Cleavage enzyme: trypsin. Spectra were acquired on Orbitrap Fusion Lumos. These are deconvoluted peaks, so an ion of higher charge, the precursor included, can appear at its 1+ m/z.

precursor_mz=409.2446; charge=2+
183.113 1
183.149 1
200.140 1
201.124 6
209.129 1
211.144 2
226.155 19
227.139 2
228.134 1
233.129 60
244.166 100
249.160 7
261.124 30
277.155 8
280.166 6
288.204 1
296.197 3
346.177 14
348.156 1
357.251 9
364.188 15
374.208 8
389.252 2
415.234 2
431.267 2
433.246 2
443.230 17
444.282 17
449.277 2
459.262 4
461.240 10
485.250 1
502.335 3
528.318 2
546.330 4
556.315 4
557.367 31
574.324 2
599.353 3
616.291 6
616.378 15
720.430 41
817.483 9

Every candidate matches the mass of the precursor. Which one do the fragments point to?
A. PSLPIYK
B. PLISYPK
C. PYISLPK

Answer: C
Matched b and y ion counts: 1 for A, 4 for B and 9 for C.

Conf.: 99%
Fragment matches: 183.113 (int. IS-H2O) | 183.149 (int. LP-CO) | 201.124 (int. IS) | 211.144 (int. LP) | 226.155 (y_2-H2O) | 227.139 (y_2-NH3) | 233.129 (a_2) | 244.166 (y_2) | 249.160 (int. YI-CO) | 261.124 (b_2) | 277.155 (int. YI) | 346.177 (int. YIS-H2O) | 357.251 (y_3) | 364.188 (int. YIS) | 374.208 (b_3) | 433.246 (a_4) | 443.230 (b_4-H2O) | 444.282 (y_4) | 461.240 (b_4) | 546.330 (a_5) | 556.315 (b_5-H2O) | 557.367 (y_5) | 574.324 (b_5) | 720.430 (y_6) | 817.483 (precursor)